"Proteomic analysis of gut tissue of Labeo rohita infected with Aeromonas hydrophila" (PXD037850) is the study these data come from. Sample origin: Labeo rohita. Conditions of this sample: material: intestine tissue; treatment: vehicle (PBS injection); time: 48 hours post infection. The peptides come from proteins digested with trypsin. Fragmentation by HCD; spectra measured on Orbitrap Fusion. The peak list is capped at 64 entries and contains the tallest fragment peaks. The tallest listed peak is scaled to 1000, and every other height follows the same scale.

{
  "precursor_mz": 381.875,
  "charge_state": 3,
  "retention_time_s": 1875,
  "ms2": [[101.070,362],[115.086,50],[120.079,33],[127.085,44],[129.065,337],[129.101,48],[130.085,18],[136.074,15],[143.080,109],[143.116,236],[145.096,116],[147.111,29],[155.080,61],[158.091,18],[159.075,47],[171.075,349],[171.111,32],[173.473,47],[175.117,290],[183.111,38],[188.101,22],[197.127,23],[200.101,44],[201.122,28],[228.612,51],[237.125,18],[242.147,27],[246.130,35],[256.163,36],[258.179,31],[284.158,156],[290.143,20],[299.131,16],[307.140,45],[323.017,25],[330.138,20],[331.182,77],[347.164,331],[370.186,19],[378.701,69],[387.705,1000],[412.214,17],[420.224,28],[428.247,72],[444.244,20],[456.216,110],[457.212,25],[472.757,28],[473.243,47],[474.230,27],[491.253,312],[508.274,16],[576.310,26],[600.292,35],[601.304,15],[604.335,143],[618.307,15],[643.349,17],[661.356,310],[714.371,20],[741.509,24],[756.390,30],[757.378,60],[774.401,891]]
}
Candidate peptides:
1. (cam)-AAGVGTNAQAVK (0.35)
2. something else (0.65)
Matched peaks: a1 at 101.070 | b1 at 129.065 | y4-NH3 at 428.247 | y1-H2O at 129.101 | b2 at 200.101 | y1 at 147.111 | y10++ at 472.757 | y7-NH3 at 714.371 | y9++ at 444.244 | y1-NH3 at 130.085 | y11++ at 508.274